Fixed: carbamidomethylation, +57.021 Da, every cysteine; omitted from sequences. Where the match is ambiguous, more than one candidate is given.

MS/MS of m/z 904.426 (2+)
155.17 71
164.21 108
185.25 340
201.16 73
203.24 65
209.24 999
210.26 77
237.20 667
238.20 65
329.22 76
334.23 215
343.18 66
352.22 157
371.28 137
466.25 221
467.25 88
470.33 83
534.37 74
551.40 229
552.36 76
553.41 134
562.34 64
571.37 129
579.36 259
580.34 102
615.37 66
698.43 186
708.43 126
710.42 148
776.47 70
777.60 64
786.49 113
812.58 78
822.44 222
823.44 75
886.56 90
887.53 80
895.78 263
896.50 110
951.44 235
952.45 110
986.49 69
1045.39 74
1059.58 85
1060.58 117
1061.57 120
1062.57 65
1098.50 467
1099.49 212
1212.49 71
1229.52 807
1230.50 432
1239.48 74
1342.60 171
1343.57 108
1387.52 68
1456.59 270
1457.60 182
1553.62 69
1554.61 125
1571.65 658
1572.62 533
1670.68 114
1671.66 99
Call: HVDNIMFENHTVADR[Label:13C(6)15N(4)] (99%)
Modifications: a heavy SILAC label on R15 | Intensity explained: 82% | Bonds covered: 13 of 14 | Source protein: Nuclear protein localization protein 4 homolog (NPLOC4, Q8TAT6) | Position in protein: 222-236 | Measured neutral mass: 1806.837 Da | Order taken from the database: A13-D14
Explained peaks:
y1 185.25
y3 371.28
y4 470.33
y5 571.37
y6 708.43
y7 822.44
y8 951.44
y9 1098.50
y10 1229.52
y10++ 615.37
y11 1342.60
y12 1456.59
y13 1571.65
y13++ 786.49
y14 1670.68
b2 237.20
b3 352.22
b4 466.25
b5 579.36
b6 710.42
b8 986.49
b14++ 812.58
y5-H2O 553.41
y10-NH3 1212.49
y13-H2O 1553.62
b3-H2O 334.23
b5-NH3 562.34
a2 209.24
a5 551.40
parent-H2O++ 895.78
b4 13C 467.25
b5 13C 580.34
y7 13C 823.44
y8 13C 952.45
y9 13C 1099.49
y10 13C 1230.50
y11 13C 1343.57
y12 13C 1457.60
y13 13C 1572.62
y14 13C 1671.66

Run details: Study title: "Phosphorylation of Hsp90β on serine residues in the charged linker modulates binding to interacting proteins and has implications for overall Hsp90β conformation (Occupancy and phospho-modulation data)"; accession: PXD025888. Source species: Homo sapiens. Instrument for these spectra: Orbitrap Fusion. Fragment tolerance: 0.5 m/z.